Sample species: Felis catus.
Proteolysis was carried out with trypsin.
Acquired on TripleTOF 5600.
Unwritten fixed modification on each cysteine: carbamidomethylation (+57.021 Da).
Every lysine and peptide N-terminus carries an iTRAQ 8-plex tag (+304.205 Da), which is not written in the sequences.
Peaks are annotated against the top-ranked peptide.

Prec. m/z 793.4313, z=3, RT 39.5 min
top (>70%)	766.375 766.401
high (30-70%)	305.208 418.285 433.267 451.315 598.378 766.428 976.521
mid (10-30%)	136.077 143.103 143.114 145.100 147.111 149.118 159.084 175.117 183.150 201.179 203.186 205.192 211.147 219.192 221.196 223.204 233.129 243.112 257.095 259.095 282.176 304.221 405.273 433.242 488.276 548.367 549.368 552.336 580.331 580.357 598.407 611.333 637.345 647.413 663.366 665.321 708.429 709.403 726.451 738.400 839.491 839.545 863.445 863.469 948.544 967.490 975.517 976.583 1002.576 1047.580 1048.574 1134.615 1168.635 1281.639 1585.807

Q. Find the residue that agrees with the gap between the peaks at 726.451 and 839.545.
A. Measured gap 113.094 versus residue mass 113.084: a match to leucine or isoleucine (L/I).

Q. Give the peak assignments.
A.
* 451.32 = y1
* 598.38 = y2
* 726.45 = y3
* 839.55 = y4
* 1002.58 = y5
* 433.27 = b1
* 580.33 = b2
* 637.35 = b3
* 766.40 = b4
* 863.45 = b5
* 976.52 = b6
* 1047.58 = b7
* 1134.62 = b8
* 708.43 = y3-H2O
* 709.40 = y3-NH3
* 405.27 = a1
* 552.34 = a2
* 738.40 = a4
* 948.54 = a6
* 136.08 = imm. Y
* 305.21 = whole tag

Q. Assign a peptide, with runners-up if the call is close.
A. QFGEPLASNQYLQFK (firm)

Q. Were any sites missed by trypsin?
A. No missed sites.

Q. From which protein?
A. Acyl-CoA dehydrogenase family member 8 (ACAD8, A0ABI7XAX1), residues 304 to 318.

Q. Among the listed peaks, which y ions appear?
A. y1, y2, y3, y4 and y5.

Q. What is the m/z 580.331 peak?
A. The peak at m/z 580.331 is the ion b2, which here means the first 2 residues (QF), charge 1+.